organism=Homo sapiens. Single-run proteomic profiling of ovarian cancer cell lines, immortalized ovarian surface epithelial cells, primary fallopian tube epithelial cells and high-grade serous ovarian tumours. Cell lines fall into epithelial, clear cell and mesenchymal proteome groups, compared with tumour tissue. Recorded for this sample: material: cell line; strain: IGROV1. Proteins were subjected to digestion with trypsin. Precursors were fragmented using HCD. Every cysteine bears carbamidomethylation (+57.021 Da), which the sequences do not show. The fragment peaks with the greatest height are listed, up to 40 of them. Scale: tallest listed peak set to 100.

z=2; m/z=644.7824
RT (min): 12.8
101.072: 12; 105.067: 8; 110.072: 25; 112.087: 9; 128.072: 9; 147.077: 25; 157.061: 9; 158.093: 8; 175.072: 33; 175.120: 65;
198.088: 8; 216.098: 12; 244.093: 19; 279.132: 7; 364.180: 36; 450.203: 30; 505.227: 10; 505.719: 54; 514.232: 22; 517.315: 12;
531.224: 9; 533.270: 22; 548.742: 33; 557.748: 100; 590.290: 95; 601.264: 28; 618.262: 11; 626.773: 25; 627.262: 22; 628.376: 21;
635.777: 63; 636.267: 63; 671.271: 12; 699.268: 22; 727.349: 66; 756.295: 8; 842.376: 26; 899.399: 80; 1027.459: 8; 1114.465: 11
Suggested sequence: SSSQGDHGSAAER
Probability: 99%
Elemental formula: C48H77N19O23 | Calculated monoisotopic mass: 1287.5440 Da | Share of listed intensity explained: 87% | Backbone bonds with an ion: 9 of 12 | Protein: NHS-like protein 1 (NHSL1, Q5SYE7) | Residues: 1148-1160 | Species: Homo sapiens | Precursor neutral mass: 1287.550 Da
Assignments:
y1	175.120
y5	533.270
y6	590.290
y7	727.349
y7^2	364.180
y8	842.376
y9	899.399
y9^2	450.203
y10	1027.459
y10^2	514.232
y11^2	557.748
y12^2	601.264
b2	175.072
b7	699.268
b8	756.295
y1-NH3	158.093
y10-H2O^2	505.227
y10-NH3^2	505.719
y11-H2O^2	548.742
b2-H2O	157.061
b3-H2O	244.093
a2	147.077
parent-H2O^2	635.777
parent-NH3^2	636.267
internal SQ-H2O	198.088
internal SQ	216.098
Imm-Q	101.072
Imm-H	110.072
Imm-R-NH3	112.087